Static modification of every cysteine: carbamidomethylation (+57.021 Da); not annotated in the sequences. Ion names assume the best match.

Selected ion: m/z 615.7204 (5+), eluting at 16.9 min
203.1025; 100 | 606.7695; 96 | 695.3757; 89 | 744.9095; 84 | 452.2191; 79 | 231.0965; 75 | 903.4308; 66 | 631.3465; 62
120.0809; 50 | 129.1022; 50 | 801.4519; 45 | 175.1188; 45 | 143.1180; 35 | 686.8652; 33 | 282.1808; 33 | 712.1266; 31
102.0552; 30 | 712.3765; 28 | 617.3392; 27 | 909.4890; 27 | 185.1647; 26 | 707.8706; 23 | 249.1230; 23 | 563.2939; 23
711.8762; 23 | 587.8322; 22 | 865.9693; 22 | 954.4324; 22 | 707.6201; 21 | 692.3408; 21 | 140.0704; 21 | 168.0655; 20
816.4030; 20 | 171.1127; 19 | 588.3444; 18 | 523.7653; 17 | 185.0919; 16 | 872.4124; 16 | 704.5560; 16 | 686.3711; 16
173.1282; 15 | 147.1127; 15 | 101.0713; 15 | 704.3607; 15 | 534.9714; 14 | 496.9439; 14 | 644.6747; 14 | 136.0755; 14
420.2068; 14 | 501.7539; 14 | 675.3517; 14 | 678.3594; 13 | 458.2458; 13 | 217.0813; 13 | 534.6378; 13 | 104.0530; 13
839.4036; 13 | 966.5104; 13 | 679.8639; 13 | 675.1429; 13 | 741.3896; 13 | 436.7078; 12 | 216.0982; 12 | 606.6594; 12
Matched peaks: {"101.07": "immonium Q", "102.06": "immonium E", "143.12": "internal-VA-28", "171.11": "internal-VA", "175.12": "y1", "203.10": "a2", "216.10": "internal-TN", "217.08": "internal-SE", "231.10": "b2", "436.71": "b7(2+)", "496.94": "y13(3+)", "534.64": "y14(3+)", "534.97": "y14(3+) M+1", "587.83": "y10(2+)", "606.66": "y16(3+)", "631.35": "y11(2+)", "644.67": "y17(3+)", "678.36": "y18(3+)", "686.37": "y12-18(2+)", "686.87": "y12-17(2+)", "695.38": "y12(2+)", "744.91": "y13(2+)", "801.45": "y14(2+)", "865.97": "y15(2+)", "872.41": "b7", "909.49": "y16(2+)", "966.51": "y17(2+)"}
Call: TEELNREVATNSELVQSGKSEISELRR
Estimated confidence: 0.90
Calculated monoisotopic mass: 3073.5640 Da
Cleavages seen: 12 of 26
Order not shown by the fragments: T1-E2, E3-E7, V8-A9, G18-R26

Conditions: Source organism: Homo sapiens. The digestion used trypsin. Fragmentation mode: HCD.